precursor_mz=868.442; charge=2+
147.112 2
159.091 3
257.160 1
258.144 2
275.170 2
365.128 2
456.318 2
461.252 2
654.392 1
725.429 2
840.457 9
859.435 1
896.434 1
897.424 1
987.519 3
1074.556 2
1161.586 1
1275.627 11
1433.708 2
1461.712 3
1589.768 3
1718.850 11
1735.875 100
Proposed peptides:
#1 RLEALAADFSSNWQK | 0.99
Elemental formula: C77H118N22O24
Intensity explained: 90%
Bonds covered: 9 of 14
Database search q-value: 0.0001
Precursor neutral mass: 1734.869 Da
Stretches of unproven order: R1-A6
Interpreted peaks:
147.112 2 y1
159.091 3 imm. W
257.160 1 y2-H2O
258.144 2 y2-NH3
275.170 2 y2
365.128 2 ?
456.318 2 ?
461.252 2 y3
654.392 1 b6
725.429 2 b7
840.457 9 b8
859.435 1 parent-H2O^2
896.434 1 y7
897.424 1 ?
987.519 3 b9
1074.556 2 b10
1161.586 1 b11
1275.627 11 b12
1433.708 2 a13
1461.712 3 b13
1589.768 3 b14
1718.850 11 ?
1735.875 100 parent

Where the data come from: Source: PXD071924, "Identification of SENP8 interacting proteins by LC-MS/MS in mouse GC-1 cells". Taxon: Mus musculus. The study asks which proteins interact with the deneddylase SENP8 in the mouse spermatogonial cell line GC-1. Flag-tagged SENP8 was overexpressed and pulled down with anti-Flag beads, and the pull-down was compared with a negative control pull-down by label-free LC-MS/MS. Experimental condition: strain: GC-1 spermatogonial cell line; material: cell lysate; genotype: Flag-SENP8 overexpression; extract: anti-Flag immunoprecipitation, in-gel digest. Digest: trypsin. Mass spectrometer: Orbitrap Fusion Lumos. The peak lists were processed by MaxQuant, which moves fragments of known charge to their 1+ m/z.